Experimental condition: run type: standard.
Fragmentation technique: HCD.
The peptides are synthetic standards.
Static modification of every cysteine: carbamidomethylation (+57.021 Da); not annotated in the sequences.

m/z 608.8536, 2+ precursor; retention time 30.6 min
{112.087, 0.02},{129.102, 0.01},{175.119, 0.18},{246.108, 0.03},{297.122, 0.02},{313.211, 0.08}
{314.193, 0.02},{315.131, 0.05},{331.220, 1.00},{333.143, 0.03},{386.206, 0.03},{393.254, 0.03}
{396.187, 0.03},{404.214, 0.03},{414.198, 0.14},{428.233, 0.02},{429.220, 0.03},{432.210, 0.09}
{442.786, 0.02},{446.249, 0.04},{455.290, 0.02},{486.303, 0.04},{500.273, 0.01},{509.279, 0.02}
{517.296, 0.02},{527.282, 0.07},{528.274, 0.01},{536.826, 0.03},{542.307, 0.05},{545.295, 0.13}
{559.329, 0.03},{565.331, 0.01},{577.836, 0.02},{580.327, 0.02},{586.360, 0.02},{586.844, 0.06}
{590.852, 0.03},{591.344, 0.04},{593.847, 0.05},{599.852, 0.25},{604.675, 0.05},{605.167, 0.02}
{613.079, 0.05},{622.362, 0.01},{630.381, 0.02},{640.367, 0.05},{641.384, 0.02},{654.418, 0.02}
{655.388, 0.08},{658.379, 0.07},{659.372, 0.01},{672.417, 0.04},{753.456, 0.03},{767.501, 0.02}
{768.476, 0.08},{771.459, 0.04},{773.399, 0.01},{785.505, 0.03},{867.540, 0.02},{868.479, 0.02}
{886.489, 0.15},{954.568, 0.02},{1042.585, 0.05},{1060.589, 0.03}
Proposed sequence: SGTSVILLDRR 99%
Elemental formula: C51H93N17O17
Calculated mass: 1215.6935 Da
Mass error: -0.7 ppm
Matched intensity: 84%
Cleavages seen: 10 of 10
Order not fixed by the main ion series: none
Labelled peaks:
{112.087, 0.02} "Imm-R-NH3",{129.102, 0.01} "n/a",{175.119, 0.18} "y1",{246.108, 0.03} "b3",{297.122, 0.02} "n/a",{313.211, 0.08} "y2-H2O"
{314.193, 0.02} "y2-NH3",{315.131, 0.05} "b4-H2O",{331.220, 1.00} "y2",{333.143, 0.03} "b4",{386.206, 0.03} "n/a",{393.254, 0.03} "y6^2+"
{396.187, 0.03} "n/a",{404.214, 0.03} "a5",{414.198, 0.14} "b5-H2O",{428.233, 0.02} "y3-H2O",{429.220, 0.03} "y3-NH3",{432.210, 0.09} "b5"
{442.786, 0.02} "y7^2+",{446.249, 0.04} "y3",{455.290, 0.02} "int ILLD",{486.303, 0.04} "y8^2+",{500.273, 0.01} "n/a",{509.279, 0.02} "n/a"
{517.296, 0.02} "a6",{527.282, 0.07} "b6-H2O",{528.274, 0.01} "n/a",{536.826, 0.03} "y9^2+",{542.307, 0.05} "y4-NH3",{545.295, 0.13} "b6"
{559.329, 0.03} "y4",{565.331, 0.01} "y10^2+",{577.836, 0.02} "n/a",{580.327, 0.02} "n/a",{586.360, 0.02} "n/a",{586.844, 0.06} "n/a"
{590.852, 0.03} "n/a",{591.344, 0.04} "n/a",{593.847, 0.05} "n/a",{599.852, 0.25} "precursor-H2O^2+",{604.675, 0.05} "n/a",{605.167, 0.02} "n/a"
{613.079, 0.05} "n/a",{622.362, 0.01} "n/a",{630.381, 0.02} "a7",{640.367, 0.05} "b7-H2O",{641.384, 0.02} "n/a",{654.418, 0.02} "n/a"
{655.388, 0.08} "y5-NH3",{658.379, 0.07} "b7",{659.372, 0.01} "n/a",{672.417, 0.04} "y5",{753.456, 0.03} "b8-H2O",{767.501, 0.02} "y6-H2O"
{768.476, 0.08} "y6-NH3",{771.459, 0.04} "b8",{773.399, 0.01} "n/a",{785.505, 0.03} "y6",{867.540, 0.02} "y7-NH3",{868.479, 0.02} "b9-H2O"
{886.489, 0.15} "b9",{954.568, 0.02} "y8-NH3",{1042.585, 0.05} "b10",{1060.589, 0.03} "n/a"